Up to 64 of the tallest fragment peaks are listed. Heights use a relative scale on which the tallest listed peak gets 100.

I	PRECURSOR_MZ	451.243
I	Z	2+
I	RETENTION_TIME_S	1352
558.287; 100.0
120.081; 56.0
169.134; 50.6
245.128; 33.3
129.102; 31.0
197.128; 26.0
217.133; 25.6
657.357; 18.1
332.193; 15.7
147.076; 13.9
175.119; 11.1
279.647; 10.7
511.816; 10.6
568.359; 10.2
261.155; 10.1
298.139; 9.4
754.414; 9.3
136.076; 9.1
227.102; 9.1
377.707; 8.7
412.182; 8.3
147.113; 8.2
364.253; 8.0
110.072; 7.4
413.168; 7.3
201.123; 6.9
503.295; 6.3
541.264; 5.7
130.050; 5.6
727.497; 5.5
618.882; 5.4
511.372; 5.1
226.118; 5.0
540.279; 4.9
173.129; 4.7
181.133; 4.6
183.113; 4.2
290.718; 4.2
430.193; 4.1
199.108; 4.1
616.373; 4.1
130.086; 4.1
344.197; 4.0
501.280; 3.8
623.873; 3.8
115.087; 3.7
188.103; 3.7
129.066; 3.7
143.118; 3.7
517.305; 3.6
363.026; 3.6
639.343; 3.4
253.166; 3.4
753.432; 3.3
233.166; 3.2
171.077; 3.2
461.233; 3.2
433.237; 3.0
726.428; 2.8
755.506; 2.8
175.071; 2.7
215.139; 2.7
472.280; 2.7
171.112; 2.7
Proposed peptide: FPVPEANK
Confidence in the match: very high
Modified residues: none | Chemical formula: C42H64N10O12 | Theoretical neutral mass: 900.4705 Da | Matched intensity: 69% | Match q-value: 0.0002 | Residues the ladder does not order: none
Assignments: 120.081 -> imm. F, 129.102 -> y1-H2O, 130.086 -> y1-NH3, 147.113 -> y1, 169.134 -> internal-PV-CO, 197.128 -> internal-PV, 199.108 -> internal-PE-CO, 217.133 -> a2, 227.102 -> internal-PE, 245.128 -> b2, 261.155 -> y2, 279.647 -> y5^2+, 298.139 -> internal-PEA, 332.193 -> y3, 344.197 -> b3, 377.707 -> y7^2+, 412.182 -> internal-PEAN, 461.233 -> y4, 540.279 -> y5-H2O, 541.264 -> y5-NH3, 558.287 -> y5, 639.343 -> y6-H2O, 657.357 -> y6, 754.414 -> y7

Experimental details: The sample was digested using trypsin. Instrument: Q Exactive; fragmentation: HCD.